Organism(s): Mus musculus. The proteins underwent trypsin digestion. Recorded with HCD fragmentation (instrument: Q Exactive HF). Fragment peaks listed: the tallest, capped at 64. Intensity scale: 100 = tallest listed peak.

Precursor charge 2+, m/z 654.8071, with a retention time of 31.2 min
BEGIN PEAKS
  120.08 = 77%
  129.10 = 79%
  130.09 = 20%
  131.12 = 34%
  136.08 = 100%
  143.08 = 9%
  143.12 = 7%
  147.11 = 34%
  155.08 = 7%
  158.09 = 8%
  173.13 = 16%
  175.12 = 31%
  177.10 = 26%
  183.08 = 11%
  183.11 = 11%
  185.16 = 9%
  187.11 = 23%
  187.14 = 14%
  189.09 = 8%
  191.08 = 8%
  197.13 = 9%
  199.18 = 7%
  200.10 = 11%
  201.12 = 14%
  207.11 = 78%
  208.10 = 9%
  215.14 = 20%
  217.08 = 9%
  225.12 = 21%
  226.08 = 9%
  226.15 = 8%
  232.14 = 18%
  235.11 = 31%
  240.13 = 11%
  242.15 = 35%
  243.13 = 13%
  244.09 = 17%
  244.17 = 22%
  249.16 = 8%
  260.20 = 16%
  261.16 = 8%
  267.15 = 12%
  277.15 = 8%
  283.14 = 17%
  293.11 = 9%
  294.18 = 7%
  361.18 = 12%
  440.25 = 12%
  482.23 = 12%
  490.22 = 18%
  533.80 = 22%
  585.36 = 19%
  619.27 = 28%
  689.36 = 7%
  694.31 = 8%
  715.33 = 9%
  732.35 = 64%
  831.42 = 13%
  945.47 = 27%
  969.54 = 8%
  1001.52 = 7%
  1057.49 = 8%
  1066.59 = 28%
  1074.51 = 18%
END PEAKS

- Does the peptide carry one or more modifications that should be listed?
  Modifications to report: none.

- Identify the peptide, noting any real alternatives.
  AYENVLEEEGR (99%)

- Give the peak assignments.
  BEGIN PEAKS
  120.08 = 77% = ?
  129.10 = 79% = ?
  130.09 = 20% = ?
  131.12 = 34% = ?
  136.08 = 100% = imm(Y)
  143.08 = 9% = ?
  143.12 = 7% = ?
  147.11 = 34% = ?
  155.08 = 7% = ?
  158.09 = 8% = y1-NH3
  173.13 = 16% = ?
  175.12 = 31% = y1
  177.10 = 26% = ?
  183.08 = 11% = ?
  183.11 = 11% = ?
  185.16 = 9% = ?
  187.11 = 23% = ?
  187.14 = 14% = ?
  189.09 = 8% = ?
  191.08 = 8% = ?
  197.13 = 9% = ?
  199.18 = 7% = ?
  200.10 = 11% = ?
  201.12 = 14% = ?
  207.11 = 78% = a2
  208.10 = 9% = ?
  215.14 = 20% = ?
  217.08 = 9% = ?
  225.12 = 21% = ?
  226.08 = 9% = ?
  226.15 = 8% = ?
  232.14 = 18% = y2
  235.11 = 31% = b2
  240.13 = 11% = ?
  242.15 = 35% = ?
  243.13 = 13% = ?
  244.09 = 17% = ?
  244.17 = 22% = ?
  249.16 = 8% = ?
  260.20 = 16% = ?
  261.16 = 8% = ?
  267.15 = 12% = ?
  277.15 = 8% = ?
  283.14 = 17% = ?
  293.11 = 9% = ?
  294.18 = 7% = ?
  361.18 = 12% = y3
  440.25 = 12% = ?
  482.23 = 12% = ?
  490.22 = 18% = y4
  533.80 = 22% = ?
  585.36 = 19% = ?
  619.27 = 28% = y5
  689.36 = 7% = ?
  694.31 = 8% = ?
  715.33 = 9% = y6-NH3
  732.35 = 64% = y6
  831.42 = 13% = y7
  945.47 = 27% = y8
  969.54 = 8% = ?
  1001.52 = 7% = ?
  1057.49 = 8% = y9-NH3
  1066.59 = 28% = ?
  1074.51 = 18% = y9
END PEAKS

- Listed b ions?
  b2.

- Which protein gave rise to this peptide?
  PDZK1-interacting protein 1 (Pdzk1ip1, Q9CQH0), residues 98 to 108.